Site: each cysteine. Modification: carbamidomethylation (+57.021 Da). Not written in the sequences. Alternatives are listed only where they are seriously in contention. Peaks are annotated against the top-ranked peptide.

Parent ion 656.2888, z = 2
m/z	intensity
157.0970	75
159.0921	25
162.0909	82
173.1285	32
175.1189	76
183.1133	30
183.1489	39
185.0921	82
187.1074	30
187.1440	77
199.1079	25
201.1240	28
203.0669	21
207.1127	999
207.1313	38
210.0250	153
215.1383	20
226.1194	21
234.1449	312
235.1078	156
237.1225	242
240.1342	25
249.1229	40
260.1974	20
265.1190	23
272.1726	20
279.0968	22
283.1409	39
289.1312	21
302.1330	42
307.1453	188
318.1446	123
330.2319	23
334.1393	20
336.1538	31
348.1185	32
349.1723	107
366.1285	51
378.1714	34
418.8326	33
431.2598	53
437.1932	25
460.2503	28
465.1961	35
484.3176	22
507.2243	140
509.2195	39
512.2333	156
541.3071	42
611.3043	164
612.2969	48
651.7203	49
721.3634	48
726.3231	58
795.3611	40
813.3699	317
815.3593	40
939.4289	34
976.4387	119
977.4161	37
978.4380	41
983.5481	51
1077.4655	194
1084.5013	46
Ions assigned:
234.1449: y2
349.1723: y3
512.2333: y4
611.3043: y5
726.3231: y6
813.3699: y7
976.4387: y8
1077.4655: y9
235.1078: b2
336.1538: b3
795.3611: y7-H2O
318.1446: b3-H2O
207.1127: a2
203.0669: int SD
237.1225: int TY-CO
249.1229: int FT
265.1190: int TY
279.0968: int YD
302.1330: int SDV
348.1185: int YSD-H2O
366.1285: int YSD
465.1961: int YSDV
Assignment: SFTYSDVYDSK
Match confidence: confident, 99%
Chemical formula: C59H82N12O22 | Calculated mass: 1310.5667 Da | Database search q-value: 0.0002 | Precursor neutral mass: 1310.563 Da | Residues the ladder does not order: S1-F2, S10-K11

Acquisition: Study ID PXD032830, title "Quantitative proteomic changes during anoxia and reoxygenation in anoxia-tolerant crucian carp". The protein sample was treated with trypsin for digestion. The instrument in this experiment was Q Exactive.